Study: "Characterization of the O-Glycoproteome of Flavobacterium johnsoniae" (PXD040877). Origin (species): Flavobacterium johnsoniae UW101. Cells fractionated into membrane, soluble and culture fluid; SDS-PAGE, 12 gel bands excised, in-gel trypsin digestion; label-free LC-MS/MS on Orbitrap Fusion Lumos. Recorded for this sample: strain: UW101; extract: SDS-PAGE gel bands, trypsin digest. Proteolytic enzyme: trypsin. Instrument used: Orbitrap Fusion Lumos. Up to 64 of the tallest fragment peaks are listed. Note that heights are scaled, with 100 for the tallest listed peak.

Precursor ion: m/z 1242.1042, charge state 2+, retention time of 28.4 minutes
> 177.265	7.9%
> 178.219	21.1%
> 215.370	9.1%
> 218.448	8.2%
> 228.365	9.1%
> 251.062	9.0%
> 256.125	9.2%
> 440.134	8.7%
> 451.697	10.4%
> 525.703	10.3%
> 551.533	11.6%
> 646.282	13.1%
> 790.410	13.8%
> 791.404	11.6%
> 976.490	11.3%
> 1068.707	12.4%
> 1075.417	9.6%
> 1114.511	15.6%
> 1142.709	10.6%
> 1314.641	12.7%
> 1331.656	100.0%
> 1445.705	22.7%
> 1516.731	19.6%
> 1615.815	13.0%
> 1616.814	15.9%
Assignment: GTTTGTYSVVANPGSNSVNSSANVAK 60%
Peaks accounted for:
> 177.265	7.9% (?)
> 178.219	21.1% (?)
> 215.370	9.1% (?)
> 218.448	8.2% (?)
> 228.365	9.1% (?)
> 251.062	9.0% (?)
> 256.125	9.2% (?)
> 440.134	8.7% (?)
> 451.697	10.4% (?)
> 525.703	10.3% (?)
> 551.533	11.6% (?)
> 646.282	13.1% (?)
> 790.410	13.8% (y8)
> 791.404	11.6% (?)
> 976.490	11.3% (y10)
> 1068.707	12.4% (?)
> 1075.417	9.6% (?)
> 1114.511	15.6% (?)
> 1142.709	10.6% (?)
> 1314.641	12.7% (y14-NH3)
> 1331.656	100.0% (y14)
> 1445.705	22.7% (y15)
> 1516.731	19.6% (y16)
> 1615.815	13.0% (y17)
> 1616.814	15.9% (y17 isotope)